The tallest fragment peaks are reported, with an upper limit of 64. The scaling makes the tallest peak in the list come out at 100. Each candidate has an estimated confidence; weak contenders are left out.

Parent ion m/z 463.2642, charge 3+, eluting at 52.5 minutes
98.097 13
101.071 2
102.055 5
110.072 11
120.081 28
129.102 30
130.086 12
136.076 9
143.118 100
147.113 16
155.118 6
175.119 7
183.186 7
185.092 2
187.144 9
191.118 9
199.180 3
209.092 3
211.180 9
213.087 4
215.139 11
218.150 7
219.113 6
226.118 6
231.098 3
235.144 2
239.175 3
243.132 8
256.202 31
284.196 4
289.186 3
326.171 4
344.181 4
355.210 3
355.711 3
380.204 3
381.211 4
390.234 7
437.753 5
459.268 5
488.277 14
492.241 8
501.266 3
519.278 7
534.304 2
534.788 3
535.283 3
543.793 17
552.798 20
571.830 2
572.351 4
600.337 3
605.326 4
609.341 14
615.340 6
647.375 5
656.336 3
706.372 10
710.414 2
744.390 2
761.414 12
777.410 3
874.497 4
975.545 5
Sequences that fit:
1) (cam)-LLETINKETAAK (0.85)
2) none of these (0.15)
Modifications: carbamidomethylation on the N-terminus; Precursor mass error: -0.8 ppm; Share of listed intensity explained: 66%; Backbone bonds with an ion: 11 of 11; Observed mass: 1386.771 Da; Order not shown by the fragments: none
Identified fragments:
| m/z | ion |
|---|---|
| 143.12 | a1 |
| 256.20 | a2 |
| 129.10 | y1-H2O |
| 552.80 | y10^2 |
| 543.79 | y10-H2O^2 |
| 147.11 | y1 |
| 488.28 | y9^2 |
| 609.34 | y11^2 |
| 761.41 | y7 |
| 130.09 | y1-NH3 |
| 215.14 | internal TI |
| 187.14 | internal TI-CO |
| 243.13 | internal LE |
| 218.15 | y2 |
| 519.28 | y5 |
| 390.23 | y4 |
| 102.06 | imm E |
| 437.75 | y8^2 |
| 975.55 | y9 |
| 647.38 | y6 |
| 381.21 | y7^2 |
| 284.20 | b2 |
| 874.50 | y8 |
| 326.17 | internal LET-H2O |
| 213.09 | internal ET-H2O |
| 344.18 | internal LET |
| 231.10 | internal ET |
| 501.27 | y5-H2O |
| 289.19 | y3 |
| 600.34 | y11-H2O^2 |
| 744.39 | y7-NH3 |

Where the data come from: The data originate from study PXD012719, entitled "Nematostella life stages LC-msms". Species of origin: Nematostella vectensis. The digestion used trypsin. Instrument: Q Exactive (fragmentation by HCD).